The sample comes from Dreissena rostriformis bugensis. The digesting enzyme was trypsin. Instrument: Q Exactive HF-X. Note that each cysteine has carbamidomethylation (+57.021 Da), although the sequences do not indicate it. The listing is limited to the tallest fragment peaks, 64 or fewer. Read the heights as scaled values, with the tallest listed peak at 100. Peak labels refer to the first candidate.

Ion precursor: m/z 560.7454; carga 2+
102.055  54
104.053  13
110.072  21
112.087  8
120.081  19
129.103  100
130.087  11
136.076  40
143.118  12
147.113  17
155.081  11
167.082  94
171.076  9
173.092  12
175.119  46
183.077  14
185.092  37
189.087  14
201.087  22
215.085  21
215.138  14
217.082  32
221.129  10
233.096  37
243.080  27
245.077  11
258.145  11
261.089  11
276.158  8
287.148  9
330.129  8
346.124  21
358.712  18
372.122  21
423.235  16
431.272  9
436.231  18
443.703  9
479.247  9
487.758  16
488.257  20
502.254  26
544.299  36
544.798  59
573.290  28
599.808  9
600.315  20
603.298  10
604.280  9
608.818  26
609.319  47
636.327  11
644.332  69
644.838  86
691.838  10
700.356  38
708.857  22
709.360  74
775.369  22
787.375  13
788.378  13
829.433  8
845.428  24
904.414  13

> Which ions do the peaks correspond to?
175.119: y1, 436.231: y3, 573.290: y4, 287.148: y4++, 644.332: y5, 775.369: y6, 904.414: y7, 217.082: b2, 346.124: b3, 443.703: y7-H2O++, 189.087: a2, 102.055: immonium E, 104.053: immonium M, 110.072: immonium H, 112.087: immonium R-NH3, 120.081: immonium F

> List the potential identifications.
1. TDEMAHFNR - almost certain